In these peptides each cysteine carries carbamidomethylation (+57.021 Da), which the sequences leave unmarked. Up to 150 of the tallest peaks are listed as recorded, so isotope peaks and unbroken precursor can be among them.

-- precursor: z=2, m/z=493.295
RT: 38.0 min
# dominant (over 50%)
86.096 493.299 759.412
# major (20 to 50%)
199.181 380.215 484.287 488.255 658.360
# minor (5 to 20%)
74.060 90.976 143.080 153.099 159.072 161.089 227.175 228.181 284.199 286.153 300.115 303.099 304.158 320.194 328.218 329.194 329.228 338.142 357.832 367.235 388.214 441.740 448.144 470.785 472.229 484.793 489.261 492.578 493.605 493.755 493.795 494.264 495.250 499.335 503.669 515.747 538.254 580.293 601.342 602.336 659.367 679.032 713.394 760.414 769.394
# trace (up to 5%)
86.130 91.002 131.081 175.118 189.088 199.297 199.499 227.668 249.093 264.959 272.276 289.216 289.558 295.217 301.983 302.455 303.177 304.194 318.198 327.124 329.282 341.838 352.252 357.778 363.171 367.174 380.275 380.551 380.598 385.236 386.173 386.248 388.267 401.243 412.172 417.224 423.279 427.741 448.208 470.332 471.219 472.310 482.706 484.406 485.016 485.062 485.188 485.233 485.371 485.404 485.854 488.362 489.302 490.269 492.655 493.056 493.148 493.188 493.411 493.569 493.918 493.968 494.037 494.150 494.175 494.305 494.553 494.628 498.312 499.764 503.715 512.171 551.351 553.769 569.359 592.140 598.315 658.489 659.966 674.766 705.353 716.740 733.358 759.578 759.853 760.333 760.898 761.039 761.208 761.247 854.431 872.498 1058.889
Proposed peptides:
#1 LLTGIANQR	0.99
Molecular formula: C42H76N14O13 | Matched intensity: 44% | Backbone bonds with an ion: 8 of 8 | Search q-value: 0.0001 | Protein: Histidinol phosphatase (HFX_1048, I3R3F4) | Organism: Haloferax mediterranei | Observed mass: 984.575 Da | Stretches of unproven order: none
Peak assignments:
immonium T 74.060
immonium L/I 86.096
y1 175.118
a2 199.181
b2 227.175
y2-17 286.153
y2 303.177
b3 328.218
b4-18 367.235
y7(2+) 380.215
b4 385.236
y3 417.224
y8-18(2+) 427.741
p-18(2+) 484.287
p-18(2+)+i 484.793
y4 488.255
y4+i 489.261
y4+2i 490.269
b6-18 551.351
b6 569.359
y5 601.342
y6 658.360
y6+i 659.367
y7 759.412
y8 872.498

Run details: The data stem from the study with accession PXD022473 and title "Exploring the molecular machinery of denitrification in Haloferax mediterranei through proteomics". Species of origin: Haloferax mediterranei ATCC 33500. Experimental condition: strain: R-4 (ATCC 33500); material: membrane fraction (detergent micelles); genotype: wild type; treatment: anaerobic with 50 mM nitrate (denitrifying); time: 6 days anaerobic incubation; medium: 20% salt water with 0.5% yeast extract; extract: Triton X-100 solubilised membrane proteins; method: reversed-phase peptide LC, positive ESI QTOF, Auto MS/MS. Proteins were cut into peptides with trypsin. Fragmentation used: CID.